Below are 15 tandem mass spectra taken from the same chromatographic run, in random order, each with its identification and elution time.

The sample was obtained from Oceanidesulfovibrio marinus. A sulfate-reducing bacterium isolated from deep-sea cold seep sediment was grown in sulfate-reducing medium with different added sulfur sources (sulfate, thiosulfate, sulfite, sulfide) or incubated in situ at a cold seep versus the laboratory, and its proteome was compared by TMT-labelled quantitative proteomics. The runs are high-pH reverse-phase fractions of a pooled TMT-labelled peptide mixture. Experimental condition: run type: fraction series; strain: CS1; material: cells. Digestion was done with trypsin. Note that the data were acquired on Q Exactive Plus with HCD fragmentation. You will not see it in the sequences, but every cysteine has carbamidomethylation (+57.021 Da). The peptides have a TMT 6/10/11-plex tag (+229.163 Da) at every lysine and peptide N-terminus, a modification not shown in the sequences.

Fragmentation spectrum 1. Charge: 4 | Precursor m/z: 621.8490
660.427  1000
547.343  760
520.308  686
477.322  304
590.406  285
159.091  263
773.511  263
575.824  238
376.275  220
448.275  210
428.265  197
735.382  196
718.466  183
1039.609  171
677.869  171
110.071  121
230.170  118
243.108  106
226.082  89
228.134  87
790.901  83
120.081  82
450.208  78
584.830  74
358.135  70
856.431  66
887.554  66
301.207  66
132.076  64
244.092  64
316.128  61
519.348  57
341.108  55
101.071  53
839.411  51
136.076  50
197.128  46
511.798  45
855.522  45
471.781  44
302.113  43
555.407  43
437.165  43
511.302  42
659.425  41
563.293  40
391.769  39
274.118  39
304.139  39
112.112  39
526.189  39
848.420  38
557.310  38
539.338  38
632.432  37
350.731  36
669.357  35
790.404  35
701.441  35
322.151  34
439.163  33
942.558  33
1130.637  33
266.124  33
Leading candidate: AFVLLNQDWEPSHQLTK (0.99)
Peak labels: 101.071 (immonium Q); 110.071 (immonium H); 120.081 (immonium F); 159.091 (immonium W); 228.134 (int(LN)); 230.170 (intact tag); 243.108 (int(NQ)); 244.092 (int(QD)); 266.124 (int(HQ)); 274.118 (int(DW-CO)); 301.207 (b1); 302.113 (int(DW)); 304.139 (int(PSH-H2O)); 316.128 (int(WE)); 322.151 (int(PSH)); 350.731 (y4-H2O++); 358.135 (int(NQD)); 376.275 (y1); 428.265 (y5++); 448.275 (b2); 450.208 (int(PSHQ)); 471.781 (y6++); 477.322 (y2); 511.302 (y7-H2O++); 511.798 (y7-NH3++); 519.348 (a3); 520.308 (y7++); 547.343 (b3); 563.293 (int(PSHQL)); 575.824 (y8-H2O++); 584.830 (y8++); 590.406 (y3); 632.432 (a4); 660.427 (b4); 669.357 (y9-NH3++); 677.869 (y9++); 701.441 (y4-NH3); 718.466 (y4); 735.382 (y10++); 773.511 (b5); 790.404 (y11-H2O++); 790.901 (y11-NH3++); 855.522 (y5); 856.431 (y12++); 887.554 (b6); 942.558 (y6); 1039.609 (y7); 1130.637 (b8)
RT (min): 49.4

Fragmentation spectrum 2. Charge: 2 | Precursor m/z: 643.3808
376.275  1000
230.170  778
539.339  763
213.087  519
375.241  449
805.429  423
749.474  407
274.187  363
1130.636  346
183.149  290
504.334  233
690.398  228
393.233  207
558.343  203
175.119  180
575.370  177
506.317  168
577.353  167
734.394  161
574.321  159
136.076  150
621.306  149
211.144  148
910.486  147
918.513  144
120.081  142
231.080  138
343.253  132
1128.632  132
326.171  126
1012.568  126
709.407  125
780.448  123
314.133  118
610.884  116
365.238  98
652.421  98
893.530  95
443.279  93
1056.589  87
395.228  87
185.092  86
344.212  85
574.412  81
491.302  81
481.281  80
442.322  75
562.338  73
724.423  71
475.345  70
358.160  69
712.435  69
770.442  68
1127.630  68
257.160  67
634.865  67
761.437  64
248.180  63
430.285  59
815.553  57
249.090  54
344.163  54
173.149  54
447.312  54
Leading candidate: YLAFADK (0.99)
Peak labels: 120.081 (immonium F); 136.076 (immonium Y); 230.170 (intact tag); 365.238 (a1); 376.275 (y1); 393.233 (b1); 491.302 (y2); 506.317 (b2); 562.338 (y3); 577.353 (b3); 634.865 (prec-NH3++); 709.407 (y4); 724.423 (b4); 780.448 (y5); 893.530 (y6); 910.486 (b6)
RT (min): 40.2

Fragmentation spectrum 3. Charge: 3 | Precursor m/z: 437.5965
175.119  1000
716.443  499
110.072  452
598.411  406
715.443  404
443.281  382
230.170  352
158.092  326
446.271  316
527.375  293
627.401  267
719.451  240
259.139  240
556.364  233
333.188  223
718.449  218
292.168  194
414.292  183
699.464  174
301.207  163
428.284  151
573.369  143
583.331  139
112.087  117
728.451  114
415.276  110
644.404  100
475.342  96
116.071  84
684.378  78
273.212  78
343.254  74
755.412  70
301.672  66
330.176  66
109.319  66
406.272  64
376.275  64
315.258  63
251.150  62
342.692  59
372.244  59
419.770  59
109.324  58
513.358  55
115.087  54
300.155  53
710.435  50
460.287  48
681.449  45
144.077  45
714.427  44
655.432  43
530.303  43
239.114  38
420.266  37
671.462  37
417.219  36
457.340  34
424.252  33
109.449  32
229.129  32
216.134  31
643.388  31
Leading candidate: AAAIATHLGTR (0.99)
Peak labels: 110.072 (immonium H); 112.087 (immonium R-NH3); 158.092 (y1-NH3); 175.119 (y1); 230.170 (intact tag); 239.114 (int(TH)); 251.150 (int(HL)); 259.139 (y2-NH3); 273.212 (a1); 292.168 (y5++); 301.207 (b1); 333.188 (y3); 342.692 (y6++); 372.244 (b2); 424.252 (b7-H2O++); 443.281 (b3); 446.271 (y4); 556.364 (b4); 583.331 (y5); 627.401 (b5); 684.378 (y6); 710.435 (b6-H2O); 728.451 (b6); 755.412 (y7)
RT (min): 21.9

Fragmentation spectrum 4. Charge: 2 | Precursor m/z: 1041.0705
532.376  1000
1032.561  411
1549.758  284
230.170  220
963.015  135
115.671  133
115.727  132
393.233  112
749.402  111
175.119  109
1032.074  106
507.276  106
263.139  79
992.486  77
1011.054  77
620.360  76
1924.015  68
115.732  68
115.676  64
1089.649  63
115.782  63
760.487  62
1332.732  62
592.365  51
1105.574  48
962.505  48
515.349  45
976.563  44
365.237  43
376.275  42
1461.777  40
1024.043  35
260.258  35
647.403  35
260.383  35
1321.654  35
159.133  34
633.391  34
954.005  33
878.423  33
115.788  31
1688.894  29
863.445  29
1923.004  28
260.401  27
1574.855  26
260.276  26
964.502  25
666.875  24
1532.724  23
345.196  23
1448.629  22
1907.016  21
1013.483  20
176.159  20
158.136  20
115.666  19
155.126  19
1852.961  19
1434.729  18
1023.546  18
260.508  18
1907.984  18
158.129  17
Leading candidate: YNIENELSELDKR (0.99)
Peak labels: 175.119 (y1); 230.170 (intact tag); 365.237 (a1); 393.233 (b1); 507.276 (b2); 515.349 (y2-NH3); 532.376 (y2); 592.365 (a3); 620.360 (b3); 647.403 (y3); 666.875 (y9++); 749.402 (b4); 760.487 (y4); 863.445 (b5); 954.005 (b12++); 976.563 (y6); 992.486 (b6); 1032.561 (prec-NH3++); 1089.649 (y7); 1105.574 (b7); 1321.654 (b9); 1332.732 (y9); 1434.729 (b10); 1461.777 (y10); 1532.724 (b11-NH3); 1549.758 (b11); 1574.855 (y11); 1688.894 (y12); 1907.016 (b12)
RT (min): 40.4

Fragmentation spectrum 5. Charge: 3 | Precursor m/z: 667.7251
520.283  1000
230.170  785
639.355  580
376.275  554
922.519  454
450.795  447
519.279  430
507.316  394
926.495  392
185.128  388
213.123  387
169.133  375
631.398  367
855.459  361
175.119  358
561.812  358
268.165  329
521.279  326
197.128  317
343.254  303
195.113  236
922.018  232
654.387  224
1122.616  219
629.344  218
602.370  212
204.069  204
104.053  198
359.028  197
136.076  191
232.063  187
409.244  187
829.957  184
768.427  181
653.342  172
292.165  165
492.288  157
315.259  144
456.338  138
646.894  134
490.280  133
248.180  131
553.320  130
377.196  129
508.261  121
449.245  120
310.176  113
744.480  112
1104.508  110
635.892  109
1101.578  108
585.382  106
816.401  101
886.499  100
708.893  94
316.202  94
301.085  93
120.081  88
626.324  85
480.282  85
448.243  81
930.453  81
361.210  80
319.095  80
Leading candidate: IIEQCLDRLPSAK (0.99)
Peak labels: 230.170 (intact tag); 315.259 (a1); 316.202 (y4++); 343.254 (b1); 376.275 (y1); 450.795 (y6++); 456.338 (b2); 585.382 (b3); 629.344 (b8++); 631.398 (y4); 708.893 (y10++); 744.480 (y5); 829.957 (y12++); 855.459 (b5-H2O); 1101.578 (b7)
RT (min): 38.7

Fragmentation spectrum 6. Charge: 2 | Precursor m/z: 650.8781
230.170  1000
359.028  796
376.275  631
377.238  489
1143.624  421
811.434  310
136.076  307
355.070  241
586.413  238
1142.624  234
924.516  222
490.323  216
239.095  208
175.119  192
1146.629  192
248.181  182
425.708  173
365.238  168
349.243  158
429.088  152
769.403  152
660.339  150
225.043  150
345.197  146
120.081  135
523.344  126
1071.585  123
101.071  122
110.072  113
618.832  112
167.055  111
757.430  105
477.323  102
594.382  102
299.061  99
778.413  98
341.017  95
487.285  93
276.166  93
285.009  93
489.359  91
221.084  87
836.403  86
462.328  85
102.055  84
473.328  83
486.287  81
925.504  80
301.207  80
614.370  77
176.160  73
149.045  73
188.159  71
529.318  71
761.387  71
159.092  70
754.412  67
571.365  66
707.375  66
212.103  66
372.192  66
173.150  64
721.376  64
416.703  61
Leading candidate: FIGCAFK (0.99)
Peak labels: 120.081 (immonium F); 230.170 (intact tag); 349.243 (a1); 376.275 (y1); 377.238 (b1); 462.328 (a2); 490.323 (b2); 523.344 (y2); 594.382 (y3); 707.375 (b4); 754.412 (y4); 778.413 (b5); 811.434 (y5); 924.516 (y6)
RT (min): 42.0

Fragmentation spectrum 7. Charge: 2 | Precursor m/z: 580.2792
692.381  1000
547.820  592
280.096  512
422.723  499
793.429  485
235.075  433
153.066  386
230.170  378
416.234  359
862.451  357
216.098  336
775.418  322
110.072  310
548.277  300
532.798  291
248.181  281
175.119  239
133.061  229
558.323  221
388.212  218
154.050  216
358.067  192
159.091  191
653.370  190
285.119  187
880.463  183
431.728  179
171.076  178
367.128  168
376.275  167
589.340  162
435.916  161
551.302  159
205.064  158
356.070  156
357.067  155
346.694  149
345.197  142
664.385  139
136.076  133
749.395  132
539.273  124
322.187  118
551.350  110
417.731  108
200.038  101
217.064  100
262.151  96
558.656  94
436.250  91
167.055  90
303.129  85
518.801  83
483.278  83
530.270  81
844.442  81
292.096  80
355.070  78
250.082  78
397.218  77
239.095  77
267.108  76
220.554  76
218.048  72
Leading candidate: DAYLTSM[+15.9949]GG (0.99)
Peak labels: 133.061 (y2); 136.076 (immonium Y); 216.098 (y3-CH4SO); 230.170 (intact tag); 280.096 (y3); 292.096 (int(SM[+15.9949]G)); 303.129 (y4-CH4SO); 345.197 (b1); 367.128 (y4); 416.234 (b2); 548.277 (prec-CH4SO++); 551.302 (a3); 664.385 (a4); 692.381 (b4); 775.418 (b5-H2O); 793.429 (b5); 862.451 (b6-H2O); 880.463 (b6)
RT (min): 22.5

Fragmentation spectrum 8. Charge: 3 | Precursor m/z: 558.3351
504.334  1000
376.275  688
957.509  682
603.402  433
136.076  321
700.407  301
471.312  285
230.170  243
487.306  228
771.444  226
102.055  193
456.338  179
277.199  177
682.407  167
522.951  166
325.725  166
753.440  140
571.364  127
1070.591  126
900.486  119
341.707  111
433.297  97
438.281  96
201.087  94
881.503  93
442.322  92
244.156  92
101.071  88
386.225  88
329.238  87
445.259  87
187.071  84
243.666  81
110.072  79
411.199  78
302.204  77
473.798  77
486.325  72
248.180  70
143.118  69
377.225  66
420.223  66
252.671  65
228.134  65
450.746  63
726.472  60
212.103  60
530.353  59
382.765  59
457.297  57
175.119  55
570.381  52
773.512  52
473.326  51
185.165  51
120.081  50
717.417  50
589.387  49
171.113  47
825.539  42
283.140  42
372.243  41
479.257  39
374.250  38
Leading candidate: VIEEAEGLVQK (0.99)
Peak labels: 101.071 (immonium Q); 102.055 (immonium E); 143.118 (int(GL-CO)); 171.113 (int(GL)); 187.071 (int(EG)); 201.087 (int(EA)); 228.134 (int(VQ)); 230.170 (intact tag); 244.156 (y2-NH3++); 252.671 (y2++); 302.204 (y3++); 329.238 (b1); 376.275 (y1); 442.322 (b2); 486.325 (y2-H2O); 504.334 (y2); 571.364 (b3); 603.402 (y3); 700.407 (b4); 753.440 (b5-H2O); 771.444 (b5); 773.512 (y5); 900.486 (b6); 957.509 (b7); 1070.591 (b8)
RT (min): 43.7

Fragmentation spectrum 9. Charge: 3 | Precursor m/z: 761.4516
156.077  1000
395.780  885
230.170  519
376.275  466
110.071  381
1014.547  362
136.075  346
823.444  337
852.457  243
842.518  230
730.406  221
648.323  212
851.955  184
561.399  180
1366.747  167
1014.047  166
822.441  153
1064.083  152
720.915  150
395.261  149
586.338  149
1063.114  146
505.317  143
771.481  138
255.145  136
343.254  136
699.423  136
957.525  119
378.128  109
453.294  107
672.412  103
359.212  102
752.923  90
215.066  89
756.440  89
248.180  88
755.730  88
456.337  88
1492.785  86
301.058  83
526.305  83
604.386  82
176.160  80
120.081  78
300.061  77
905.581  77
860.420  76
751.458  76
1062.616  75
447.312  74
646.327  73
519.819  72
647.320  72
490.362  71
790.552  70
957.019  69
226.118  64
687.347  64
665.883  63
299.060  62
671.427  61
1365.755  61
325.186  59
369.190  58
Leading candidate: LISEVAPQYFDGKK (0.99)
Peak labels: 120.081 (immonium F); 136.075 (immonium Y); 230.170 (intact tag); 343.254 (b1); 376.275 (y1); 395.780 (y3++); 453.294 (y4++); 456.337 (b2); 672.412 (b4); 720.915 (y8++); 756.440 (y9++); 771.481 (b5); 790.552 (y3); 842.518 (b6); 905.581 (y4); 1492.785 (b11)
RT (min): 44.3

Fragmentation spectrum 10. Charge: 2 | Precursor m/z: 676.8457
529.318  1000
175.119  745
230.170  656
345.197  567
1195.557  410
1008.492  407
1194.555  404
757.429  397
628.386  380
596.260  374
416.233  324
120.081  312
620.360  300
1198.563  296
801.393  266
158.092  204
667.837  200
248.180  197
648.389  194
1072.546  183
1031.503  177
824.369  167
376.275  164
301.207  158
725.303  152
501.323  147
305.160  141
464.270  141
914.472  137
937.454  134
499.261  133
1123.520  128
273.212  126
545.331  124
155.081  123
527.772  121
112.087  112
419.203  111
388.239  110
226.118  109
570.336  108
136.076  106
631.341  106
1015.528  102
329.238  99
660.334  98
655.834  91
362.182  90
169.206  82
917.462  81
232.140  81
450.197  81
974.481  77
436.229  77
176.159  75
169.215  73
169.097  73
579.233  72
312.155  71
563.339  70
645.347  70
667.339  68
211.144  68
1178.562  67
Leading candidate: DALVECGGFR (0.99)
Peak labels: 112.087 (immonium R-NH3); 120.081 (immonium F); 158.092 (y1-NH3); 175.119 (y1); 230.170 (intact tag); 305.160 (y2-NH3); 345.197 (b1); 362.182 (y3-NH3); 388.239 (a2); 416.233 (b2); 419.203 (y4-NH3); 436.229 (y4); 501.323 (a3); 529.318 (b3); 579.233 (y5-NH3); 596.260 (y5); 628.386 (b4); 667.837 (prec-H2O++); 725.303 (y6); 757.429 (b5); 824.369 (y7); 917.462 (b6); 937.454 (y8); 974.481 (b7); 1008.492 (y9); 1031.503 (b8); 1178.562 (b9)
RT (min): 28.4

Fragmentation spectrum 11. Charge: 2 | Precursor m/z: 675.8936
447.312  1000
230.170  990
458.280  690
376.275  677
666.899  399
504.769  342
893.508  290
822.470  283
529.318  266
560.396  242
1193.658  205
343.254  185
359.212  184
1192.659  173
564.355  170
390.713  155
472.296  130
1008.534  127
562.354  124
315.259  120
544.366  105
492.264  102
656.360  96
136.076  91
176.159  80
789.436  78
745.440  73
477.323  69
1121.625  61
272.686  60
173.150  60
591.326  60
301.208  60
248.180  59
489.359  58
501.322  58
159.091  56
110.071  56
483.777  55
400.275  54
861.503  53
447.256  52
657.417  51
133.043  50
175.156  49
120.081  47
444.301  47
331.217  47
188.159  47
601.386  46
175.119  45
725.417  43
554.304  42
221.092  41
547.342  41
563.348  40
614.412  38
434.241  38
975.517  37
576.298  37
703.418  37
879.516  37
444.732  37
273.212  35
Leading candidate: LDAPYWK (0.99)
Peak labels: 136.076 (immonium Y); 159.091 (immonium W); 230.170 (intact tag); 315.259 (a1); 343.254 (b1); 376.275 (y1); 447.256 (y5++); 458.280 (b2); 501.322 (a3); 504.769 (y6++); 529.318 (b3); 562.354 (y2); 725.417 (y3); 789.436 (b5); 822.470 (y4); 893.508 (y5); 975.517 (b6); 1008.534 (y6)
RT (min): 40.7

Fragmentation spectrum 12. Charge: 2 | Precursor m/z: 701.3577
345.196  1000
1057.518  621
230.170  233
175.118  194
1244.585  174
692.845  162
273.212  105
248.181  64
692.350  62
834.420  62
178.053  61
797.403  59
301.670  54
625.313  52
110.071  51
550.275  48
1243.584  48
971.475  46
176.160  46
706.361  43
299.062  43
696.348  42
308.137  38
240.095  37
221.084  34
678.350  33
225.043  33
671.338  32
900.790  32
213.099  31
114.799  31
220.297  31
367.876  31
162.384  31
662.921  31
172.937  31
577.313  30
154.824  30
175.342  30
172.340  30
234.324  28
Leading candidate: DPYTAGHQQR (0.99)
Peak labels: 110.071 (immonium H); 175.118 (y1); 230.170 (intact tag); 345.196 (b1); 550.275 (b8++); 577.313 (a3); 625.313 (y5); 692.350 (prec-H2O++); 692.845 (prec-NH3++); 696.348 (y6); 706.361 (b4); 797.403 (y7); 834.420 (b6); 971.475 (b7); 1057.518 (y9)
RT (min): 8.2

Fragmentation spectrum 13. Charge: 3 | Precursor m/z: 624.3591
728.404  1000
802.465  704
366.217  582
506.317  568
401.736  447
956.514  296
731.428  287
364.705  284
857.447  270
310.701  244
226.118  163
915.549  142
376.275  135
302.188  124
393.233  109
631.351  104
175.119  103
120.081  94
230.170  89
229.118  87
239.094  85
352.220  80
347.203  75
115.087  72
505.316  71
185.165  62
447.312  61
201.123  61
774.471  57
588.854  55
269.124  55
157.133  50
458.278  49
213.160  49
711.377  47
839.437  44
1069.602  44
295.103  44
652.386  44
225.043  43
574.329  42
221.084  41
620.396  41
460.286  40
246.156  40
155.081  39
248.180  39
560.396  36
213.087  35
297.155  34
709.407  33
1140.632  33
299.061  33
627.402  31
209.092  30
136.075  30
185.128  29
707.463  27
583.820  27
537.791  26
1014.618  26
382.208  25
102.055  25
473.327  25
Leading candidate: YLPQAIVEPGNLTAR (0.99)
Peak labels: 102.055 (immonium E); 136.075 (immonium Y); 155.081 (int(PG)); 157.133 (int(AI-CO)); 175.119 (y1); 185.128 (int(AI)); 185.165 (int(IV-CO)); 201.123 (int(VE-CO)); 213.160 (int(IV)); 226.118 (int(PQ)); 229.118 (int(VE)); 230.170 (intact tag); 246.156 (y2); 269.124 (int(PGN)); 297.155 (int(PQA)); 347.203 (y3); 364.705 (y7++); 382.208 (int(PGNL)); 393.233 (b1); 460.286 (y4); 506.317 (b2); 574.329 (y5); 631.351 (y6); 711.377 (y7-NH3); 728.404 (y7); 731.428 (b4); 774.471 (a5); 802.465 (b5); 839.437 (y8-H2O); 857.447 (y8); 915.549 (b6); 956.514 (y9); 1014.618 (b7); 1069.602 (y10); 1140.632 (y11)
RT (min): 45.3

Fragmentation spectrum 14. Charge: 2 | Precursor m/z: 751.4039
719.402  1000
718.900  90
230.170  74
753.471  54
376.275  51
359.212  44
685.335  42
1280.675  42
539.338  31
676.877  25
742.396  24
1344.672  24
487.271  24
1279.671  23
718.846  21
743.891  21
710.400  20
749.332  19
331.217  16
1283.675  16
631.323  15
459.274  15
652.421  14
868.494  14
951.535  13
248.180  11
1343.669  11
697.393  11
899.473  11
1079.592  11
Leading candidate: EQM[+15.9949]DTLYK (0.99)
Peak labels: 230.170 (intact tag); 331.217 (a1); 359.212 (b1); 376.275 (y1); 459.274 (a2); 487.271 (b2); 539.338 (y2); 652.421 (y3); 685.335 (b4-CH4SO); 719.402 (prec-CH4SO++); 742.396 (prec-H2O++); 749.332 (b4); 753.471 (y4); 868.494 (y5); 951.535 (y6-CH4SO); 1079.592 (y7-CH4SO)
RT (min): 22.6

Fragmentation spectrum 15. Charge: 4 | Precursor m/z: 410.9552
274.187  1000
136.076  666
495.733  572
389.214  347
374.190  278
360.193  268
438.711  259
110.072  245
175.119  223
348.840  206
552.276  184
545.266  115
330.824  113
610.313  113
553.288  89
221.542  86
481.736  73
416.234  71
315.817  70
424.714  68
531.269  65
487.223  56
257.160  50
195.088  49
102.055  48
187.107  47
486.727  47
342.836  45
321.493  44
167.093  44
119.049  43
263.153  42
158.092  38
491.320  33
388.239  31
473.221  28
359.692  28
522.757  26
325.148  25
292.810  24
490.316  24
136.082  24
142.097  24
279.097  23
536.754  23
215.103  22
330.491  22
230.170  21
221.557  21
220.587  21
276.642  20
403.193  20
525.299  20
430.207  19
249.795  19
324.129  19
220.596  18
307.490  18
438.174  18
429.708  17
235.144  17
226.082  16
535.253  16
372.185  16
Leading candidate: GEHGHENVYDVR (0.99)
Peak labels: 102.055 (immonium E); 110.072 (immonium H); 136.076 (immonium Y); 158.092 (y1-NH3); 167.093 (int(HG-CO)); 175.119 (y1); 187.107 (int(DV-CO)); 195.088 (int(HG)); 215.103 (int(DV)); 230.170 (intact tag); 249.795 (b5+++); 257.160 (y2-NH3); 274.187 (y2); 276.642 (y4++); 279.097 (int(YD)); 292.810 (b6+++); 324.129 (int(EHG)); 330.824 (b7+++); 372.185 (y3-NH3); 374.190 (b5++); 388.239 (a2); 389.214 (y3); 416.234 (b2); 429.708 (b6-H2O++); 438.174 (int(GHEN)); 438.711 (b6++); 486.727 (b7-H2O++); 487.223 (b7-NH3++); 495.733 (b7++); 525.299 (a3); 535.253 (y4-NH3); 536.754 (b8-NH3++); 545.266 (b8++); 552.276 (y4); 553.288 (b3); 610.313 (b4)
RT (min): 8.8